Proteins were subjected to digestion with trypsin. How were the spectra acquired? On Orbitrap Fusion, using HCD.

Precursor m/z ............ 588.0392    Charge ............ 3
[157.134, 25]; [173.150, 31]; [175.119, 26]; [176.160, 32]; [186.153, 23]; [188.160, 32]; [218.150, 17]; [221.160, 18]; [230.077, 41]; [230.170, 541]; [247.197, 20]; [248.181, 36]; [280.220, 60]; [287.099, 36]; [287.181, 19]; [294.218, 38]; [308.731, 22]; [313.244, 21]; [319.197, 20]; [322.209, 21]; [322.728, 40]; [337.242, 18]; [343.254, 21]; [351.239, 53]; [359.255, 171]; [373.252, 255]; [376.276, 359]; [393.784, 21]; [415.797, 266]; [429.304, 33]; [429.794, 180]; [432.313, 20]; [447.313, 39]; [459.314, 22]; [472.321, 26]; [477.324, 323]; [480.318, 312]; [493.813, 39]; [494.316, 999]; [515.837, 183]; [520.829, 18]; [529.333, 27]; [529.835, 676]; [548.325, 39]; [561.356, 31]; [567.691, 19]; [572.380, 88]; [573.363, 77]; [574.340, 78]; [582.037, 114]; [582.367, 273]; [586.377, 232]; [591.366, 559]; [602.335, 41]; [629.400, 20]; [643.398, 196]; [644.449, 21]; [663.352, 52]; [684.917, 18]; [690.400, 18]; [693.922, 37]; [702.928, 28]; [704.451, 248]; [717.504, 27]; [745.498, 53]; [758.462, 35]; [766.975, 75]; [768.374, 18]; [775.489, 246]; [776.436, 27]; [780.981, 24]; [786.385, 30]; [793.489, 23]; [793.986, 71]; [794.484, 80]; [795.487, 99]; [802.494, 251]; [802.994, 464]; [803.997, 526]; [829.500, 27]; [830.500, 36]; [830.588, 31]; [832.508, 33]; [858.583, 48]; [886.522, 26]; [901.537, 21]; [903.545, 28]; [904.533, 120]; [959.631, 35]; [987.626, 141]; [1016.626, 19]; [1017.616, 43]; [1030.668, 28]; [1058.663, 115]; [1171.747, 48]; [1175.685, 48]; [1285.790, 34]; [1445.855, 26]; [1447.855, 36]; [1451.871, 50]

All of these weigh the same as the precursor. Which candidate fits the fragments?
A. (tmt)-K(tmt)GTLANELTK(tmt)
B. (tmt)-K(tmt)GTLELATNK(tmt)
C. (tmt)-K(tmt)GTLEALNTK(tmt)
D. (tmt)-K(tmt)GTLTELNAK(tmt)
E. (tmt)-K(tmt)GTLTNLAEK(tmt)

Choice C ((tmt)-K(tmt)GTLEALNTK(tmt)).

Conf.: 99%
Peak annotations: 376.276 = y1 +K(tmt), 477.324 = y2 +T, 591.366 = y3 +N, 704.451 = y4 +L, 775.489 = y5 +A, 904.533 = y6 +E, 1017.616 = y7 +L, 1175.685 = y9 +GT, 294.218 = b1^2 +(tmt)-K(tmt), 644.449 = b2 +G, 322.728 = b2^2, 745.498 = b3 +T, 373.252 = b3^2, 858.583 = b4 +L, 429.794 = b4^2, 987.626 = b5 +E, 494.316 = b5^2, 1058.663 = b6 +A, 529.835 = b6^2, 1171.747 = b7 +L, 586.377 = b7^2, 1285.790 = b8 +N, 643.398 = b8^2, 693.922 = b9^2 +T, 459.314 = y2-H2O, 574.340 = y3-NH3, 287.181 = y3-H2O^2, 758.462 = y5-NH3, 886.522 = y6-H2O, 520.829 = b6-H2O^2, 684.917 = b9-H2O^2, 717.504 = a3, 830.588 = a4, 959.631 = a5, 1030.668 = a6, 582.037 = precursor-H2O^3, 582.367 = precursor-NH3^3, 230.170 = cleaved tag